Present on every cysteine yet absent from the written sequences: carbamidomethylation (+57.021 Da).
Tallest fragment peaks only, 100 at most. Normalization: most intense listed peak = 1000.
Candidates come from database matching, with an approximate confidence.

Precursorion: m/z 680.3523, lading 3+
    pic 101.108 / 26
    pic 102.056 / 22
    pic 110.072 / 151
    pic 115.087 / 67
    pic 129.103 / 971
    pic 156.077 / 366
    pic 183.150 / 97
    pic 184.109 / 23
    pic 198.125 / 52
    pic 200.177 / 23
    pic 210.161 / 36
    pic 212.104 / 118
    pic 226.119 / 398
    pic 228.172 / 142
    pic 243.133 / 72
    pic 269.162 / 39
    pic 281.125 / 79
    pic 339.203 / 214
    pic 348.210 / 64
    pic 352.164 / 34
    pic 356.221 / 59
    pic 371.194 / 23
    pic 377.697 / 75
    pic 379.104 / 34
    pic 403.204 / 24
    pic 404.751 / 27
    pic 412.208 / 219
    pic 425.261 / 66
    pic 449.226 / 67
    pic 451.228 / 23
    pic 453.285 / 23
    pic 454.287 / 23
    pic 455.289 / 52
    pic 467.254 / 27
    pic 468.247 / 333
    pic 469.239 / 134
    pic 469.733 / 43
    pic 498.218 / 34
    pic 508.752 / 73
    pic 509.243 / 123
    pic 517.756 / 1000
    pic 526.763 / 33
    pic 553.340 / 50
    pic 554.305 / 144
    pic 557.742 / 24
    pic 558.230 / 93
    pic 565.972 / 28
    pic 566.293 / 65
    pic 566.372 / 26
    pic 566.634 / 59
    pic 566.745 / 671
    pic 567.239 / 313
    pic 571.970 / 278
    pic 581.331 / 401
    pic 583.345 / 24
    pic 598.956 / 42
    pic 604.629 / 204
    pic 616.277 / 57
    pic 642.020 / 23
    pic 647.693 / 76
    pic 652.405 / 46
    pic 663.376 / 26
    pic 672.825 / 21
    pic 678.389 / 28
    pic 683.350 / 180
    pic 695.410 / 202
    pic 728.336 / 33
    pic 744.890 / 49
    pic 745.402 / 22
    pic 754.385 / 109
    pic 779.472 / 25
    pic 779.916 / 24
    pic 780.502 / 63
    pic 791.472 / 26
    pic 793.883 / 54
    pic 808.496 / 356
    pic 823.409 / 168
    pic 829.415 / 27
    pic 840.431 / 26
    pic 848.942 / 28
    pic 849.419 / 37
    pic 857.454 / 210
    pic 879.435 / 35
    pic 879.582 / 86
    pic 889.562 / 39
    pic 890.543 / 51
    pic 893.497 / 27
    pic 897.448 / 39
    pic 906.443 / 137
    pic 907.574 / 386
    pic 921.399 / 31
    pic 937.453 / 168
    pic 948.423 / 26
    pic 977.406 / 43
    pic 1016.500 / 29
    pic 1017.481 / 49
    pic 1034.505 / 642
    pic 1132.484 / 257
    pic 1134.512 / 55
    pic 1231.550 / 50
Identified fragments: 156.077 y1; 269.162 y2; 425.261 y3; 554.305 y4; 683.350 y5; 754.385 y6; 377.697 y6++; 1132.484 y9; 566.745 y9++; 1231.550 y10; 616.277 y10++; 672.825 y11++; 793.883 y13++; 906.443 y15++; 604.629 y15+++; 228.172 b2; 453.285 b4; 566.372 b5; 695.410 b6; 348.210 b6++; 808.496 b7; 404.751 b7++; 907.574 b8; 454.287 b8++; 823.409 y7-H3PO4; 412.208 y7-H3PO4++; 937.453 y8-H3PO4; 1034.505 y9-H3PO4; 517.756 y9-H3PO4++; 557.742 y9-H2O++; 558.230 y9-NH3++; 728.336 y12-H2O++; 744.890 y13-H3PO4++; 857.454 y15-H3PO4++; 210.161 b2-H2O; 678.389 b6-NH3; 339.203 b6-H2O++; 791.472 b7-NH3; 889.562 b8-H2O; 890.543 b8-NH3; 893.497 b16-H3PO4++; 101.108 a1; 200.177 a2; 780.502 a7; 647.693 precursor-H3PO4+++; 184.109 PN-CO internal; 198.125 PQ-CO internal; 212.104 PN internal; 226.119 PQ internal; 243.133 LE internal; 356.221 LEI internal; 371.194 QLE internal; 379.104 PNS(+79.97) internal; 455.289 LEIV internal; 468.247 PQLE internal; 581.331 PQLEI internal; 102.056 immonium E; 110.072 immonium H; 567.239 y9++ 13C; 745.402 y13-H3PO4++ 13C
Candidates:
#1 KVPQLEIVPNS(+79.97)AEERLH (prob. 99%)
Mods: phosphorylation on S11; Monoisotopic mass: 2038.0249 Da; Backbone bonds with an ion: 12 of 16; Residues the ladder does not order: K1-V2, P3-Q4, P9-S11

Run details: The sample material stems from Mus musculus. The sample: material: sperm; extract: acid-extracted protein, gel band of protamine 1 and 2. For these measurements the instrument was Q Exactive.